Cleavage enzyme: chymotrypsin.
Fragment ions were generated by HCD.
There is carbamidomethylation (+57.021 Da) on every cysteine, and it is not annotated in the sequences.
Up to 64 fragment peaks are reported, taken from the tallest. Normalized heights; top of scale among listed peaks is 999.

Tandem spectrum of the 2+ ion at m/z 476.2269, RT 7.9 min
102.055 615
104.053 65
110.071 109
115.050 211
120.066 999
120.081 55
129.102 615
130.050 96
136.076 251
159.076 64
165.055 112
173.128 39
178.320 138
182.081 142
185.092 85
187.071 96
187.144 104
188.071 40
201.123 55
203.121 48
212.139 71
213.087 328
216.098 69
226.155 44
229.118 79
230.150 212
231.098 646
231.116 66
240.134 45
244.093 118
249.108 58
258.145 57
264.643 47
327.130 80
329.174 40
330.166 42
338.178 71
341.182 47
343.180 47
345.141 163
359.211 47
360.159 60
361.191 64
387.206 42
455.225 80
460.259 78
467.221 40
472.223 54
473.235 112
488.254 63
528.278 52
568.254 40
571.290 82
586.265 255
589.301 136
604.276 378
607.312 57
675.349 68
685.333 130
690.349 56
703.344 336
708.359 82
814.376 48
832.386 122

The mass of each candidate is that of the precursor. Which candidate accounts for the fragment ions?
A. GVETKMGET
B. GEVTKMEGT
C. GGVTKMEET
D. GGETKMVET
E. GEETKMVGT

The answer is GGETKMVET, option D. b and y ions that find a matching peak: 5 for A, 4 for B, 5 for C, 11 for D and 3 for E.

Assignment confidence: confident
Peak identities: 102.055 = y1-H2O, 104.053 = immonium M, 115.050 = b2, 120.066 = y1, 159.076 = int GE-CO, 187.071 = int GE, 201.123 = int VE-CO, 203.121 = int MV-CO, 212.139 = int TK-H2O, 216.098 = a3, 229.118 = int VE, 230.150 = int TK, 231.098 = y2-H2O, 231.116 = int MV, 244.093 = b3, 249.108 = y2, 327.130 = b4-H2O, 330.166 = y3-H2O, 343.180 = int TKM-H2O, 345.141 = b4, 359.211 = int KMV, 360.159 = int MVE, 361.191 = int TKM, 455.225 = b5-H2O, 460.259 = int TKMV, 467.221 = p-H2O++, 473.235 = b5, 488.254 = int KMVE, 586.265 = b6-H2O, 589.301 = y5-H2O, 604.276 = b6, 607.312 = y5, 675.349 = a7, 685.333 = b7-H2O, 690.349 = y6-H2O, 703.344 = b7, 708.359 = y6, 814.376 = b8-H2O, 832.386 = b8